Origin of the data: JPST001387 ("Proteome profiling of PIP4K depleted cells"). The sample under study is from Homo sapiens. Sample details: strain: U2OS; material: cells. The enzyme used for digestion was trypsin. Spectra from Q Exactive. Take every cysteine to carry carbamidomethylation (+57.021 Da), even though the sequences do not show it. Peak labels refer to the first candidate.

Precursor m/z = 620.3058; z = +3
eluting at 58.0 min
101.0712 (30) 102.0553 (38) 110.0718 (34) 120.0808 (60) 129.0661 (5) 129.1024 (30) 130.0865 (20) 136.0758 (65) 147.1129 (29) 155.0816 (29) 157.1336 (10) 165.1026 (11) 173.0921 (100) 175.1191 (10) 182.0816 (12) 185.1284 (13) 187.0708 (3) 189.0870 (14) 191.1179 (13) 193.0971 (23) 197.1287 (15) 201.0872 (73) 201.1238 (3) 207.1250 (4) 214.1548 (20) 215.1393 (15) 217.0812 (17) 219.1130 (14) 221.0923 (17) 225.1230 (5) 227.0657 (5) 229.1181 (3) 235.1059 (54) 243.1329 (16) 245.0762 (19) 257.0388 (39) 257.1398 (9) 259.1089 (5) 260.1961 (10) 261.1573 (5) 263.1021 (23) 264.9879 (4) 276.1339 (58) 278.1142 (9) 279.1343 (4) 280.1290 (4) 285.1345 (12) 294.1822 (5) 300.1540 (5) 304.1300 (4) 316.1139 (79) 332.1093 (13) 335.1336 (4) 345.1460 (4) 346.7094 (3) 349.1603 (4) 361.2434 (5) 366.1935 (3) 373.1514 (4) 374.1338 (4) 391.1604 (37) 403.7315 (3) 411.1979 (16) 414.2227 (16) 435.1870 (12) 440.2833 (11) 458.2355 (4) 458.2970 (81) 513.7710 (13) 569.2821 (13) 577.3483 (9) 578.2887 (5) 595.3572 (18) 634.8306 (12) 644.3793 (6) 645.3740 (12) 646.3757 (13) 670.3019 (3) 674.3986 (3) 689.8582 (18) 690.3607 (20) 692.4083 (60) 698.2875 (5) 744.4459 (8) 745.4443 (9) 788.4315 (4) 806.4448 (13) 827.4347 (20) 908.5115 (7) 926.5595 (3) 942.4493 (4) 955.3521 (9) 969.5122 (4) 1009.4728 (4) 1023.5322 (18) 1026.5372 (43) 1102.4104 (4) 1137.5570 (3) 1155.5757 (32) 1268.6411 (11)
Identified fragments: 147.1129 y1+ | 260.1961 y2+ | 361.2434 y3+ | 458.2970 y4+ | 595.3572 y5+ | 692.4083 y6+ | 346.7094 y6++ | 806.4448 y7+ | 403.7315 y7++ | 969.5122 y8+ | 1026.5372 y9+ | 513.7710 y9++ | 1155.5757 y10+ | 578.2887 y10++ | 634.8306 y11++ | 201.0872 b2+ | 316.1139 b3+ | 129.1024 y1-H2O+ | 130.0865 y1-NH3+ | 440.2833 y4-H2O+ | 577.3483 y5-H2O+ | 674.3986 y6-H2O+ | 788.4315 y7-H2O+ | 1137.5570 y10-H2O+ | 569.2821 y10-H2O++ | 689.8582 y12-H2O++ | 690.3607 y12-NH3++ | 173.0921 a2+ | 187.0708 internal EG | 193.0971 internal GY-CO | 197.1287 internal TI-H2O | 215.1393 internal TI | 217.0812 internal ED-CO | 221.0923 internal GY | 225.1230 internal IE-H2O | 227.0657 internal ED-H2O | 235.1059 internal DF-CO | 243.1329 internal IE | 245.0762 internal ED | 263.1021 internal DF | 276.1339 internal FQ | 278.1142 internal YN | 300.1540 internal IEG | 335.1336 internal GYN | 349.1603 internal NPH | 391.1604 internal DFQ | 101.0712 imm(Q) | 102.0553 imm(E) | 110.0718 imm(H) | 120.0808 imm(F) | 136.0758 imm(Y)
Candidates:
  AEDFQIEGYNPHPTIK	99%
Elemental formula: C84H123N21O27 | Error: +3.1 ppm | Matched intensity: 73% | Cleavages seen: 13 of 15 | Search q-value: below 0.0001 | Protein match: Thymidylate synthase (TYMS, P04818)